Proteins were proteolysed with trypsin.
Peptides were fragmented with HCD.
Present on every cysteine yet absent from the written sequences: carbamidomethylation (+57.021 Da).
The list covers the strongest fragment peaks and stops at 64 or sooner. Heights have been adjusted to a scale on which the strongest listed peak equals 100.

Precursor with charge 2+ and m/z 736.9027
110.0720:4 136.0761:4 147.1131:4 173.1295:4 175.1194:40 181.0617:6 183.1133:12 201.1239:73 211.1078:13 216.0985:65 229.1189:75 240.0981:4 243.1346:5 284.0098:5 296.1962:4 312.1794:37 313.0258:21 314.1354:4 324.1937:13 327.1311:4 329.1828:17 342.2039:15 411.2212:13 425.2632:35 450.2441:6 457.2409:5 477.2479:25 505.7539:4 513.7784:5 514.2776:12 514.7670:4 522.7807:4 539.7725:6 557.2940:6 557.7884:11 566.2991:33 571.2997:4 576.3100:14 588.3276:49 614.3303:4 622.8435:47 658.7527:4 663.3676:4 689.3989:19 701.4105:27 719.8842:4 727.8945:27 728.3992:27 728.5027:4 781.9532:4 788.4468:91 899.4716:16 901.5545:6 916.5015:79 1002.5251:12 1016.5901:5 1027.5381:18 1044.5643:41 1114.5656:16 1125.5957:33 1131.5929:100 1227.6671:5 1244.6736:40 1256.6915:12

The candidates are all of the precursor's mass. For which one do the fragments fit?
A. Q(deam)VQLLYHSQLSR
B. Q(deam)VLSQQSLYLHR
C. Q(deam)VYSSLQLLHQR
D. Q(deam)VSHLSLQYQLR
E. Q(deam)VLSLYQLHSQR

B
The matched b and y ions number 4 for A, 16 for B, 4 for C, 5 for D and 9 for E.

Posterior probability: 0.99
Annotation: imm(H) at 110.0720, imm(Y) at 136.0761, y1 at 175.1194, a2 at 201.1239, b2-H2O at 211.1078, int. SQ at 216.0985, b2 at 229.1189, y2 at 312.1794, b3-H2O at 324.1937, int. LSQ at 329.1828, b3 at 342.2039, b4-H2O at 411.2212, y3 at 425.2632, y7-NH3^2+ at 450.2441, int. LSQQ at 457.2409, y8-H2O^2+ at 513.7784, y8^2+ at 522.7807, b5 at 557.2940, y9-NH3^2+ at 557.7884, y9^2+ at 566.2991, y4-NH3 at 571.2997, y4 at 588.3276, y10-NH3^2+ at 614.3303, y10^2+ at 622.8435, y11-H2O^2+ at 663.3676, y5 at 701.4105, p-H2O^2+ at 727.8945, p-H2O^2+ isotope at 728.3992, y6 at 788.4468, y7-NH3 at 899.4716, y7 at 916.5015, y8-NH3 at 1027.5381, y8 at 1044.5643, y9-NH3 at 1114.5656, y9 at 1131.5929, y10 at 1244.6736